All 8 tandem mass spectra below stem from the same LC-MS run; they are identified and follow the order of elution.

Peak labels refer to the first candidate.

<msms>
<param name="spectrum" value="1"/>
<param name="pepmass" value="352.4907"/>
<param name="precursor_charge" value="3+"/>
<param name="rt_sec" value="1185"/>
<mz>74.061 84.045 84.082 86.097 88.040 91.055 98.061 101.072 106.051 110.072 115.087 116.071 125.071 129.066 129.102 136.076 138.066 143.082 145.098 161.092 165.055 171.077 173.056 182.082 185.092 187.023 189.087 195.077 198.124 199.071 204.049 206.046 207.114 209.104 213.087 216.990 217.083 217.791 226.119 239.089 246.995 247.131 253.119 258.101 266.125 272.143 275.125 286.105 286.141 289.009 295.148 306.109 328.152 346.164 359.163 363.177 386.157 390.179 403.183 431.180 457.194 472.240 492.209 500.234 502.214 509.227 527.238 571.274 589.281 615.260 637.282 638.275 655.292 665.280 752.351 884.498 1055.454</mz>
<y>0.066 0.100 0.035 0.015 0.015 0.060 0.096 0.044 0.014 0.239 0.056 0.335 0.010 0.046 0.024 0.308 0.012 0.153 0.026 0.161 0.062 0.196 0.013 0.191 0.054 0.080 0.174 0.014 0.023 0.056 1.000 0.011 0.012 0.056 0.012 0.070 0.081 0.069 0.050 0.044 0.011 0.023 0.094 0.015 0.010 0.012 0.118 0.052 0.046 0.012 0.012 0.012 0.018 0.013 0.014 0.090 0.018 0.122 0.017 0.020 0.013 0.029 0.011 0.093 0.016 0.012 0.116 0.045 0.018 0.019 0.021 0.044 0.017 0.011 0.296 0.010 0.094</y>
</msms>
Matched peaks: T immonium at 74.061, Q-NH3 immonium at 84.045, D immonium at 88.040, Q immonium at 101.072, H immonium at 110.072, Y immonium at 136.076, a(2) at 161.092, b(2)-H2O at 171.077, y(1) at 182.082, b(2) at 189.087, y(2) at 253.119, b(3)-H2O at 286.105, y(5)++ at 328.152, internal HHA at 346.164, internal PQH at 363.177, y(3) at 390.179, internal QHH at 403.183, internal PQHH at 500.234, y(4)-H2O at 509.227, y(4) at 527.238, internal PQHHA at 571.274, y(5)-NH3 at 638.275, y(5) at 655.292, y(6) at 752.351, precursor at 1055.454
Assignment: STDPQHHAY
Estimated confidence: 99%
Modified residues: none; Elemental formula: C45H62N14O16; Calculated monoisotopic mass: 1054.4468 Da

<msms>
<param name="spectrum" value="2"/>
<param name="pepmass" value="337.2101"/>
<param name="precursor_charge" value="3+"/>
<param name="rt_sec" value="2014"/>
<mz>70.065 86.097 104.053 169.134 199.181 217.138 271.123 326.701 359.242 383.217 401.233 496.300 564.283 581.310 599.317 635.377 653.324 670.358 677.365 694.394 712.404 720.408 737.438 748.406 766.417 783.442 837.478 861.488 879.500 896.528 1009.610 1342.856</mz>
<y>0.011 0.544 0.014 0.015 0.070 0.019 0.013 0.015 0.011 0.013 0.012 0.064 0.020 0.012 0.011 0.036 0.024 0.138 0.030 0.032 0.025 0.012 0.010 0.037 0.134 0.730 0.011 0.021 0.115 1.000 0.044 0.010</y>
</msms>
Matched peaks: L/I immonium at 86.097, M immonium at 104.053, a(2) at 199.181, y(5)++ at 326.701, y(3) at 359.242, internal LMR at 401.233, y(4) at 496.300, internal MRHR at 581.310, y(5)-NH3 at 635.377, y(6)-NH3 at 766.417, y(6) at 783.442, b(7)-NH3 at 861.488, y(7)-NH3 at 879.500, y(7) at 896.528, precursor at 1009.610
Assignment: LLMRHRAL
Estimated confidence: 99%
Modified residues: none; Elemental formula: C44H80N16O9S; Calculated monoisotopic mass: 1008.6015 Da

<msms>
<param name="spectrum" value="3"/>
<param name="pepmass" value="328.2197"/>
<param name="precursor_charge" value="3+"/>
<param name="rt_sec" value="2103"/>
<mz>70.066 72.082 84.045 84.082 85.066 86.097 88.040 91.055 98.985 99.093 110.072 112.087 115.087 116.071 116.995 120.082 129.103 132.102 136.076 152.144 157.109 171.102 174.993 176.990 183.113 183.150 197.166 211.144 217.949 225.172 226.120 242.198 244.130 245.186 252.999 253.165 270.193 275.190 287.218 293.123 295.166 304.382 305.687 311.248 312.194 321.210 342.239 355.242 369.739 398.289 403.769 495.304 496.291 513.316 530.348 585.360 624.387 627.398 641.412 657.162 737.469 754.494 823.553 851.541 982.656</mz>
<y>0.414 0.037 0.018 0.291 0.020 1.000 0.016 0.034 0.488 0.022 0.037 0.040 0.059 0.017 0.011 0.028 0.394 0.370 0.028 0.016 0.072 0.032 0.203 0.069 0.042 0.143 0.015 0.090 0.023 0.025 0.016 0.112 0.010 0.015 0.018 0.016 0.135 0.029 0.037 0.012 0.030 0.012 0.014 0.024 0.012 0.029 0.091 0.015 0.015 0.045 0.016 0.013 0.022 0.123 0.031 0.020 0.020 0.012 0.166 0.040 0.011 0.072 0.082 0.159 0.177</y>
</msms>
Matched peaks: P immonium at 70.066, K-NH3 immonium at 84.082, L/I immonium at 86.097, D immonium at 88.040, R-NH3 immonium at 112.087, y(1) at 132.102, internal PL-CO at 183.150, internal PL at 211.144, a(2) at 242.198, internal KD at 244.130, y(2) at 245.186, b(2)-NH3 at 253.165, b(2) at 270.193, b(5)++ at 321.210, y(3) at 342.239, b(6)++ at 369.739, b(3) at 398.289, b(4)-H2O at 495.304, b(4)-NH3 at 496.291, b(4) at 513.316, y(5) at 585.360, b(5)-NH3 at 624.387, b(5) at 641.412, a(7) at 823.553, b(7) at 851.541
Assignment: RLKDKPLL
Estimated confidence: 99%
Modified residues: none; Elemental formula: C45H83N13O11; Calculated monoisotopic mass: 981.6335 Da

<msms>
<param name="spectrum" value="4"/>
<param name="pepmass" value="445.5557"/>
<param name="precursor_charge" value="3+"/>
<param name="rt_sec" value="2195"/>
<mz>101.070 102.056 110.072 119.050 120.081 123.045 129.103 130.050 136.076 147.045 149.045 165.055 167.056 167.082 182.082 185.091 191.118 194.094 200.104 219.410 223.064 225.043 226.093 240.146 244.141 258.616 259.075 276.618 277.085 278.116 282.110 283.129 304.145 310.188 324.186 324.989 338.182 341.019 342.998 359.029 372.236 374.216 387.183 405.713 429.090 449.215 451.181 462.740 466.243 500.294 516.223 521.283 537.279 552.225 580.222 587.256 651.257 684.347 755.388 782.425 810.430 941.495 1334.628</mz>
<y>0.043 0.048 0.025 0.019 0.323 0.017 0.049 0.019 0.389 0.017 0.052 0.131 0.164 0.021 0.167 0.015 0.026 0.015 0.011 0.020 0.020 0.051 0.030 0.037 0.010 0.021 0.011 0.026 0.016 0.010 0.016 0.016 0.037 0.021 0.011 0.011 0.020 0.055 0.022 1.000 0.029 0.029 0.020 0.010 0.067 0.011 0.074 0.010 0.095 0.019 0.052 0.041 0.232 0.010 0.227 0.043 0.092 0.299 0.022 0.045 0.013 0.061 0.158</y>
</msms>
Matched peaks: Q immonium at 101.070, F immonium at 120.081, Y immonium at 136.076, y(1) at 182.082, b(2) at 244.141, y(2) at 283.129, b(5)++ at 324.186, b(3) at 372.236, b(6)++ at 405.713, b(7)++ at 462.740, b(4) at 500.294, b(6) at 810.430
Assignment: RSKQFYNQTY
Estimated confidence: 99%
Modified residues: none; Elemental formula: C60H87N17O18; Calculated monoisotopic mass: 1333.6415 Da

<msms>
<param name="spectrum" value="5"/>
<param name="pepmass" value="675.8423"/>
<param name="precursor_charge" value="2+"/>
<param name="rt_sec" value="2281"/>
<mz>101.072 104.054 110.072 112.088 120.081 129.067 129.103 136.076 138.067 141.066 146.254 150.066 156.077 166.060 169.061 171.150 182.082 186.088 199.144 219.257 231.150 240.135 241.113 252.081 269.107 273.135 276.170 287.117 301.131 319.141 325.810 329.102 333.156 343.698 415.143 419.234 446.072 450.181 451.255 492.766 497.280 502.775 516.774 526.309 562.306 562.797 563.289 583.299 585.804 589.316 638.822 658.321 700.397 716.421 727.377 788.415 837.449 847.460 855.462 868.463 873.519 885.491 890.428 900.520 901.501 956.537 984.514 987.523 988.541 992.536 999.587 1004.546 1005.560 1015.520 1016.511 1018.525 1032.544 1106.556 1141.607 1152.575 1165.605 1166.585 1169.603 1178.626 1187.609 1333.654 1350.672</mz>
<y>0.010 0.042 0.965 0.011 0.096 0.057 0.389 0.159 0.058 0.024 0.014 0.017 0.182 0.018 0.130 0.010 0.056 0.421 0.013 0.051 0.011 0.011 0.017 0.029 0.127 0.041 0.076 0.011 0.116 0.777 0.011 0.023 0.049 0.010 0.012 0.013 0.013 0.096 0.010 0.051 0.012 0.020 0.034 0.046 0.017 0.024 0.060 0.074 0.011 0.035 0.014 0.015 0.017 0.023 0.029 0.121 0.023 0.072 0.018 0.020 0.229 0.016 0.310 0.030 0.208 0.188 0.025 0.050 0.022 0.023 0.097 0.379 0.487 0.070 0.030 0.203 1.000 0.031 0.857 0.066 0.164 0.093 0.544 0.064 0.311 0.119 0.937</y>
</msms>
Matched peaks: Q immonium at 101.072, M immonium at 104.054, H immonium at 110.072, R-NH3 immonium at 112.088, F immonium at 120.081, Y immonium at 136.076, b(2)-NH3 at 169.061, y(1) at 182.082, b(2) at 186.088, internal MH-CO at 241.113, internal MH at 269.107, internal FK at 276.170, y(2)-H2O at 301.131, y(2) at 319.141, b(3) at 333.156, y(3) at 450.181, b(8)++ at 451.255, b(9)++ at 516.774, y(9)++ at 583.299, y(10)-NH3++ at 638.822, b(7) at 788.415, y(7) at 890.428, b(8) at 901.501, a(9) at 1004.546, b(9)-NH3 at 1015.520, y(8) at 1018.525, b(9) at 1032.544, a(10) at 1141.607, b(10)-NH3 at 1152.575, y(9) at 1165.605, b(10) at 1169.603, precursor at 1350.672
Assignment: GQFKGRNIMHY
Estimated confidence: 99%
Modified residues: none; Elemental formula: C60H91N19O15S; Calculated monoisotopic mass: 1349.6663 Da

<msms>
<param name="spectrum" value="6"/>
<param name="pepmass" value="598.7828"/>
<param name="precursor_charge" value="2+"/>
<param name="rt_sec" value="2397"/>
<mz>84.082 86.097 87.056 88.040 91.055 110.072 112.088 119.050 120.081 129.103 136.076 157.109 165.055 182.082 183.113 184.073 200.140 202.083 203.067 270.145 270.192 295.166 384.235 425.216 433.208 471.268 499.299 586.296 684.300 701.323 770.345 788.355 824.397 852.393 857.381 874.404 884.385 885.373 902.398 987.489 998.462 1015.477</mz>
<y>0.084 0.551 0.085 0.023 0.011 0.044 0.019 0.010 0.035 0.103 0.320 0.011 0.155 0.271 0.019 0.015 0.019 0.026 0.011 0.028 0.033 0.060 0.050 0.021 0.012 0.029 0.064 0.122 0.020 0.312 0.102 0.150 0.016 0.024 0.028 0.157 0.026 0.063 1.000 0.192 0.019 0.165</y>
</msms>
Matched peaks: L/I immonium at 86.097, N immonium at 87.056, D immonium at 88.040, R-NH3 immonium at 112.088, Y immonium at 136.076, y(1) at 182.082, internal NS-H2O at 184.073, internal NS at 202.083, internal SD at 203.067, b(2) at 270.192, y(2) at 295.166, b(3) at 384.235, b(4) at 471.268, b(5) at 586.296, b(6)-NH3 at 684.300, b(6) at 701.323, b(7)-H2O at 770.345, b(7) at 788.355, a(8) at 874.404, b(8)-H2O at 884.385, b(8)-NH3 at 885.373, b(8) at 902.398, a(9) at 987.489, b(9)-NH3 at 998.462, b(9) at 1015.477
Assignment: RINSDDSNLY
Estimated confidence: 99%
Modified residues: none; Elemental formula: C49H77N15O20; Calculated monoisotopic mass: 1195.5469 Da

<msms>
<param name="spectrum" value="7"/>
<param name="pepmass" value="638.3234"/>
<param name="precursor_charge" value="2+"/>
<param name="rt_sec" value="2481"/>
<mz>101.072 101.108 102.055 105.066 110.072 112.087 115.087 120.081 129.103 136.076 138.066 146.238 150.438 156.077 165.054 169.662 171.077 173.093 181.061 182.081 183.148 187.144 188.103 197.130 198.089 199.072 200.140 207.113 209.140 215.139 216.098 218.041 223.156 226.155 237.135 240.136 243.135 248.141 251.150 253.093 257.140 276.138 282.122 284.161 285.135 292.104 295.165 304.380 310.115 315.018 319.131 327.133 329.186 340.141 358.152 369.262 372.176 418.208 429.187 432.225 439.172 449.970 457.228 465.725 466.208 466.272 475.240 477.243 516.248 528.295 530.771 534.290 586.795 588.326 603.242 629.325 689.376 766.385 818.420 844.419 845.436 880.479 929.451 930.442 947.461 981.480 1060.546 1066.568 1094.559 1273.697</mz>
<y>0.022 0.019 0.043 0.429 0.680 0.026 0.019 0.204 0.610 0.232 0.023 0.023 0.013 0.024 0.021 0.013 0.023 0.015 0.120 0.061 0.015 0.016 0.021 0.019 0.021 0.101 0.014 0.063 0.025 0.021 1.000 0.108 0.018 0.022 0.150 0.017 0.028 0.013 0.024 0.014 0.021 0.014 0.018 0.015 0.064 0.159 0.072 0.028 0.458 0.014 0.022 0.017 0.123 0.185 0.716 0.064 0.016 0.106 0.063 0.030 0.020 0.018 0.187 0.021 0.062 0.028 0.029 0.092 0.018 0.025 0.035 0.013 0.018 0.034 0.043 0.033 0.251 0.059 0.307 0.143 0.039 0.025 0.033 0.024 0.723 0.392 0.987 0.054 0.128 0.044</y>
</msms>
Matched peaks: Q immonium at 101.072, E immonium at 102.055, H immonium at 110.072, R-NH3 immonium at 112.087, Y immonium at 136.076, y(1) at 182.081, a(2) at 188.103, b(2)-H2O at 198.089, b(2)-NH3 at 199.072, internal LE-CO at 215.139, b(2) at 216.098, internal HL-CO at 223.156, internal LE at 243.135, internal HL at 251.150, y(2) at 295.165, b(3) at 329.186, internal LEE at 372.176, y(3) at 432.225, y(7)-NH3++ at 465.725, y(8)++ at 530.771, y(4) at 588.326, y(5) at 689.376, y(6) at 818.420, b(7) at 844.419, y(7)-H2O at 929.451, y(7)-NH3 at 930.442, y(7) at 947.461, b(8) at 981.480, y(8) at 1060.546, a(9) at 1066.568, b(9) at 1094.559
Assignment: SQLEETRHLY
Estimated confidence: 99%
Modified residues: none; Elemental formula: C55H86N16O19; Calculated monoisotopic mass: 1274.6255 Da

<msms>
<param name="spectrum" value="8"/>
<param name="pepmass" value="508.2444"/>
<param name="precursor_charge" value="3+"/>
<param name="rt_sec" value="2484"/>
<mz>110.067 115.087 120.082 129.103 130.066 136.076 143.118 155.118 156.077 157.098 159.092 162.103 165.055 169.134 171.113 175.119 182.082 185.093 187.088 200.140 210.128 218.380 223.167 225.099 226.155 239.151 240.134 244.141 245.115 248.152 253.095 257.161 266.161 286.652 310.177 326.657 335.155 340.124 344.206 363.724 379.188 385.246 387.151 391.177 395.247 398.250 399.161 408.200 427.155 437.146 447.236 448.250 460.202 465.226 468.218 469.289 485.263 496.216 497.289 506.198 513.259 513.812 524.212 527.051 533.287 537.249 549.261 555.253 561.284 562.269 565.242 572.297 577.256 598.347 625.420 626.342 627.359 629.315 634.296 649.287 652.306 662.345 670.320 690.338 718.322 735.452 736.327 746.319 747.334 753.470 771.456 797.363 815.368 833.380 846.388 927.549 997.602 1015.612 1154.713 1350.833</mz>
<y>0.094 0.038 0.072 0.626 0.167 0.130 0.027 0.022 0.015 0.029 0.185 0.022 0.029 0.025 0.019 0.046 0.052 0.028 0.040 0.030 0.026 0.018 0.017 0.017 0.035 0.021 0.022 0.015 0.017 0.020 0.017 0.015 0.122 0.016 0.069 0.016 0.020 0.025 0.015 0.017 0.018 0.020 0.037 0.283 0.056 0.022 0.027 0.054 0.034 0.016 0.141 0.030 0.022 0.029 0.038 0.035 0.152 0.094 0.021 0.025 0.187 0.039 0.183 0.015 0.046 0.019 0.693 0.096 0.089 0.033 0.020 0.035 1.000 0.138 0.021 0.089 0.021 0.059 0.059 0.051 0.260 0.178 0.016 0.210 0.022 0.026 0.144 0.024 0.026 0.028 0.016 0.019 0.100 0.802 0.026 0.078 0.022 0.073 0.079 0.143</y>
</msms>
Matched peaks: F immonium at 120.082, Y immonium at 136.076, y(1) at 182.082, b(2)-H2O at 239.151, b(2)-NH3 at 240.134, b(2) at 257.161, y(4)++ at 286.652, y(4) at 572.297, y(5) at 629.315, b(6) at 747.334
Assignment: KQM[+15.9949]LDDFGPHRY
Estimated confidence: 90%
Modified residues: oxidation on M3; Elemental formula: C67H99N19O20S; Calculated monoisotopic mass: 1521.7034 Da

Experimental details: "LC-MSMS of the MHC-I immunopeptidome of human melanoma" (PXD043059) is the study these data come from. The sample comes from Homo sapiens. Conditions of this sample: extract: MHC class I immunoprecipitated peptides. These are peptides measured without any protease digest. What were the spectra measured on? orbitrap.